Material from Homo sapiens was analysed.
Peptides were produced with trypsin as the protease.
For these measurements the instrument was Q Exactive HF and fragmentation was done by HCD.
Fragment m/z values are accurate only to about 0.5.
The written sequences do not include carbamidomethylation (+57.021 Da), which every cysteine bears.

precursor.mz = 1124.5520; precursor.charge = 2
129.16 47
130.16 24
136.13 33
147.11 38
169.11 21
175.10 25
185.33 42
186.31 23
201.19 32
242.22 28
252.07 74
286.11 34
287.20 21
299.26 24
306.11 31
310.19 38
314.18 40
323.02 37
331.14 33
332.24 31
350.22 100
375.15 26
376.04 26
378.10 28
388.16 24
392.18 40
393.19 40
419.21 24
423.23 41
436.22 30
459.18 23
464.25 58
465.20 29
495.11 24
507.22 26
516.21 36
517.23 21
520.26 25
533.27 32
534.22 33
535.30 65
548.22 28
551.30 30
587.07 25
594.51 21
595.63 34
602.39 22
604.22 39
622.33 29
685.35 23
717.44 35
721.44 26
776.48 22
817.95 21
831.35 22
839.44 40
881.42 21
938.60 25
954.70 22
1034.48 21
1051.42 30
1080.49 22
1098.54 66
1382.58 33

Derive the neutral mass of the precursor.
2247.089 Da, obtained as 2 × (m/z − 1.00728).

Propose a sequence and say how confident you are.
VIHNASIMNAVGCCGLQLYK
Confidence: 99%

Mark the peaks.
{"y1-H2O": 129.16, "imm(Y)": 136.13, "y1": 147.11, "y2": 310.19, "b3": 350.22, "y3": 423.23, "a4": 436.22, "b4": 464.25, "a5": 507.22, "y4-H2O": 533.27, "b5": 535.30, "y4": 551.30, "b6-H2O or b12++": 604.22, "b6": 622.33, "b7-H2O": 717.44, "y6": 721.44, "y7": 881.42, "b10-NH3": 1034.48, "b10 or b19++": 1051.42, "y9-H2O": 1080.49, "y9": 1098.54, "y12": 1382.58}

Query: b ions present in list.
b3, b4, b5 and b6.